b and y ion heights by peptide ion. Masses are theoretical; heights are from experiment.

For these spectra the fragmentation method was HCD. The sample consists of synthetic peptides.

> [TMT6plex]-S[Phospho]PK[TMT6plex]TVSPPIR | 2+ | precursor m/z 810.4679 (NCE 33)
175.119	16	y1
385.256	1	y3
397.169	25	b1
482.309	29	y4
569.341	11	y5
612.387	100	y9++
668.409	7	y6
723.412	3	b9++
769.457	6	y7
851.479	1	b3
1223.767	17	y9

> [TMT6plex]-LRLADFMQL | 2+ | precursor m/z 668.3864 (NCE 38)
132.102	6	y1
260.160	4	y2
342.242	3	b4++
343.254	4	b1
391.201	1	y3
399.755	100	b5++
473.290	27	b6++
499.355	3	b2
538.810	29	b7++
602.839	34	b8++
683.477	2	b4
798.503	28	b5
945.572	17	b6
993.519	2	y8
1076.612	14	b7
1204.671	1	b8

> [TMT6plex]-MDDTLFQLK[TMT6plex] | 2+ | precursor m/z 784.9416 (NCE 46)
361.211	17	b1
376.276	30	y1
476.238	38	b2
489.360	16	y2
591.265	100	b3
617.418	7	y3
692.312	45	b4
764.487	6	y4
805.396	25	b5
877.571	2	y5
952.465	9	b6
978.619	1	y6
1080.523	4	b7

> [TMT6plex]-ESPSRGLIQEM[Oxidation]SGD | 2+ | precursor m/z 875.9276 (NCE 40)
134.045	11	y1
191.066	21	y2
278.098	19	y3
359.213	84	b1
425.134	4	y4
446.245	48	b2
478.772	23	b7++
535.314	22	b8++
599.343	59	b9++
630.330	15	b4
663.864	100	b10++
786.431	32	b5
843.452	7	b6
956.536	13	b7
1069.620	15	b8
1197.679	9	b9
1326.721	9	b10

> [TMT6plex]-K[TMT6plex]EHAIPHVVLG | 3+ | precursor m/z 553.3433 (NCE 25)
189.123	10	y2
288.192	10	y3
462.787	7	b4++
519.329	80	b5++
567.855	3	b6++
621.372	7	y6
636.385	100	b7++
685.919	43	b8++
735.453	13	b9++
1037.651	7	b5